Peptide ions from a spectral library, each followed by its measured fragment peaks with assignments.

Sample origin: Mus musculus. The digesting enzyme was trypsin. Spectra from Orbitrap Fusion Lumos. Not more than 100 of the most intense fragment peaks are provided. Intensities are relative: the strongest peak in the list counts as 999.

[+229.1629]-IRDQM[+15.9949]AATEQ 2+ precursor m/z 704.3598
147.076[123] (y1)
178.324[49]
203.102[14]
230.170[60] (intact tag)
231.097[16]
240.098[24]
241.082[38]
258.108[86] (y2-H2O)
276.119[26] (y2)
293.697[23]
307.694[30]
315.259[17] (a1)
329.216[13]
357.726[56]
371.724[23]
377.166[23] (y3)
399.245[16]
404.729[14]
413.242[22]
434.763[33]
436.728[29] (b5-NH3++)
440.248[20]
445.241[22] (b5++)
447.312[21]
448.761[39]
466.763[33]
470.282[38]
480.760[37] (b6++)
484.279[81]
499.355[16] (b2)
502.281[34]
512.790[33]
516.278[56] (b7++)
520.806[48]
525.798[43]
534.803[85]
541.654[18]
542.397[17]
552.805[18]
557.797[24] (b8-H2O++)
566.802[46] (b8++)
574.303[17]
576.634[14]
577.311[27]
585.327[76]
590.319[46]
597.355[16] (b3-NH3)
599.324[212]
602.297[26]
608.329[58]
614.381[66] (b3)
617.326[27]
622.318[25] (b9-H2O++)
629.341[14]
629.364[15]
629.832[49]
631.323[71] (b9++)
640.329[19]
649.849[18]
654.840[13]
663.353[92]
663.847[80]
672.359[999] (precursor-CH4SO++)
695.365[266]
696.847[29]
725.412[29] (b4-NH3)
742.432[40]
775.905[25]
808.449[17]
825.477[14] (b5-CH4SO)
868.517[19]
872.447[12] (b5-NH3)
879.487[24]
896.513[30] (b6-CH4SO)
932.516[17] (a6)
939.555[59]
943.417[15]
943.485[12] (b6-NH3)
950.523[28]
960.511[13] (b6)
967.549[56] (b7-CH4SO)
1001.462[16] (y9-CH4SO)
1003.552[22] (a7)
1014.523[12] (b7-NH3)
1024.571[15]
1031.547[28] (b7)
1040.602[34]
1050.587[21]
1051.573[15]
1068.595[32] (b8-CH4SO)
1169.644[40]
1185.584[28]
1186.583[54]
1188.593[30]
1189.592[32]
1197.638[49] (b9-CH4SO)
1232.594[19]
1250.583[13]
1252.593[12]
1261.638[13] (b9)
Reliability: high

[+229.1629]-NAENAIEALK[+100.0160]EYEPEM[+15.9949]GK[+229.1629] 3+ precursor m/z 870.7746
102.055[29] (E immonium)
136.076[67] (Y immonium)
178.324[55]
183.113[31]
184.097[514]
199.108[66] (EP-CO internal)
201.123[20]
227.103[96] (EP internal)
230.170[167] (intact tag)
243.134[48] (IE internal)
247.108[50]
258.671[21] (y3-CH4SO++)
259.075[20]
265.118[59] (EY-CO internal)
275.103[25] (EY-H2O internal)
290.670[21] (y3++)
293.113[59] (EY internal)
314.171[26] (AIE internal)
314.187[29]
329.672[40]
330.166[53] (K[+100.0160]E-CO internal)
338.135[22]
340.150[53] (K[+100.0160]E-H2O internal)
342.202[62] (LK[+100.0160] internal)
344.213[61] (b1)
346.186[19] (y4-H2O++)
358.161[193] (K[+100.0160]E internal)
365.190[164]
371.719[65] (y5-CH4SO++)
374.138[40] (PEM[+15.9949] internal)
376.276[194] (y1)
387.256[20] (a2)
399.221[29]
403.718[331] (y5++)
413.240[40] (ALK[+100.0160] internal)
415.250[68] (b2)
421.732[188]
427.235[38]
433.297[352] (y2)
471.245[57] (LK[+100.0160]E internal)
475.344[69]
486.254[172]
490.290[20]
516.299[21] (a3)
516.335[216] (y3-CH4SO)
521.224[48] (K[+100.0160]EY internal)
521.772[61]
542.282[24] (EALK[+100.0160] internal)
544.293[136] (b3)
561.325[21]
580.333[149] (y3)
618.349[20]
622.413[59]
627.366[27]
645.377[89] (y4-CH4SO)
650.267[22] (K[+100.0160]EYE internal)
658.336[283] (b4)
693.450[58]
701.379[86] (a5)
709.376[71] (y4)
715.406[28]
729.373[760] (b5)
741.427[30]
742.430[999] (y5-CH4SO)
746.407[33]
791.404[19]
806.428[691] (y5)
814.462[57] (a6)
820.758[29]
822.492[32]
825.432[21] (b6-NH3)
842.457[425] (b6)
853.461[87]
875.449[25]
917.459[42] (y6-H2O)
926.479[18]
935.470[118] (y6)
943.505[36] (a7)
954.474[24] (b7-NH3)
968.008[20]
971.499[502] (b7)
990.476[18]
1014.540[26] (a8)
1024.524[24] (b8-H2O)
1025.516[36] (b8-NH3)
1034.535[158] (y7-CH4SO)
1042.536[635] (b8)
1098.533[109] (y7)
1127.626[30] (a9)
1137.610[36] (b9-H2O)
1145.568[35]
1154.633[35]
1155.621[420] (b9)
1163.577[101] (y8-CH4SO)
1172.646[446]
1209.565[23] (y8-H2O)
1227.576[58] (y8)
1383.730[39] (b10)
1391.688[25] (y9-CH4SO)
1512.774[33] (b11)
Reliability: fairly high

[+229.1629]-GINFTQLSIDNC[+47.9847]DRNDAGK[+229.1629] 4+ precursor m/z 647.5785
101.071[81] (Q immonium)
120.081[358] (F immonium)
173.128[105] (LS-CO internal)
178.325[38]
186.644[34]
197.128[26]
201.123[53] (LS internal)
212.103[55] (TQ-H2O internal)
214.155[29]
230.114[87] (TQ internal)
230.170[111] (intact tag)
231.113[53]
255.109[24]
272.135[43] (DR internal)
287.192[50] (b1)
311.172[55]
313.244[39]
328.129[28]
331.197[38]
345.156[22]
350.205[33]
358.718[95]
359.710[26]
363.711[30]
364.203[309]
367.724[34]
372.281[69] (a2)
372.716[520]
376.276[215] (y1)
381.229[52]
381.721[125]
386.178[103] (DRN internal)
400.276[222] (b2)
417.303[23]
423.130[41] (C[+47.9847]DR internal)
428.232[31]
433.297[750] (y2)
436.251[44] (y6-H2O++)
436.744[220] (y6-NH3++)
445.256[903] (y6++)
485.252[47]
486.324[60] (a3)
493.765[77] (y7-H2O++)
494.258[155] (y7-NH3++)
501.206[96] (DRND internal)
502.269[23]
502.293[34]
502.770[998] (y7++)
504.335[562] (y3)
507.762[71]
513.316[22]
514.319[999] (b3)
537.172[25] (NC[+47.9847]DR internal)
542.273[32]
569.263[39] (y8-H2O++)
569.755[51] (y8-NH3++)
577.277[35]
578.267[96] (y8++)
594.302[29]
601.351[31] (y4-H2O)
619.362[233] (y4)
633.392[203] (a4)
634.190[27]
634.297[30]
635.173[52]
635.290[52] (y9++)
643.304[53]
651.817[22]
652.200[76]
661.387[694] (b4)
675.284[33]
684.290[76] (y10-NH3++)
692.802[43] (y10++)
699.352[26]
716.379[43] (y5-NH3)
718.409[57]
733.405[258] (y5)
734.441[49] (a5)
740.831[21] (y11-NH3++)
743.363[41]
744.425[266] (b5-H2O)
749.344[33] (y11++)
751.874[47]
762.435[349] (b5)
779.461[54]
784.348[30] (y12-NH3++)
846.233[21]
846.469[30]
847.218[27]
849.408[24] (y13++)
862.499[94] (a6)
864.244[33]
872.483[82] (b6-H2O)
881.269[22]
889.500[29] (y6)
890.494[611] (b6)
1003.577[57] (b7)
1072.599[99] (b8-H2O)
1090.611[28] (b8)
1155.527[36] (y8)
Reliability: fairly high

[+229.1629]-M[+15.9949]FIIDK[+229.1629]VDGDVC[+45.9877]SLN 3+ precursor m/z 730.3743
102.055[29]
110.071[21]
120.081[90] (F immonium)
122.009[33]
133.061[335] (y1)
136.076[23]
173.128[93]
175.119[26]
176.160[26]
178.323[178]
183.149[30]
201.123[57]
211.144[32]
215.139[22]
226.119[22]
229.119[51] (y2-NH3)
230.170[285] (intact tag)
241.082[22]
246.145[75] (y2)
248.181[24]
288.083[30] (DGD internal)
305.185[126]
313.207[24]
319.183[32]
330.270[21]
332.110[22]
340.187[30]
376.276[138]
377.206[41] (b1)
387.151[29] (VDGD internal)
406.265[50]
460.276[24] (b2-CH4SO)
487.308[30]
505.319[38]
524.274[89] (b2)
552.845[24]
572.362[26] (DK[+229.1629]V internal)
573.360[30] (b3-CH4SO)
579.869[61]
586.376[26] (IDK[+229.1629] internal)
601.341[42]
602.371[30]
608.990[24]
611.868[167] (b6++)
615.405[28]
617.366[69]
629.402[49]
633.379[23]
637.358[104] (b3)
647.404[30]
661.402[124] (b7++)
673.908[23]
686.444[29] (b4-CH4SO)
686.916[208]
697.395[24]
702.393[45]
702.436[33]
713.475[27]
718.915[221] (b8++)
723.938[29]
736.948[40]
744.411[55]
744.974[27]
747.426[35] (b9++)
750.442[30] (b4)
763.937[26]
772.441[27]
772.941[743]
788.409[21]
795.935[36] (b10-H2O++)
800.472[23]
801.471[109] (b5-CH4SO)
804.438[21]
804.939[999] (b10++)
808.478[50]
822.475[179]
840.475[35]
854.474[215] (b11++)
856.984[55]
859.436[64]
865.470[77] (b5)
874.979[21]
882.971[79]
888.985[61]
891.498[37]
896.973[155]
900.501[33]
914.974[36]
923.494[25]
926.492[142]
928.972[146] (b12++)
931.484[319]
940.489[178]
958.493[84]
963.483[210] (b13-H2O++)
972.492[99] (b13++)
983.032[35]
997.032[21]
1020.023[23] (b14-H2O++)
1061.494[25]
Reliability: high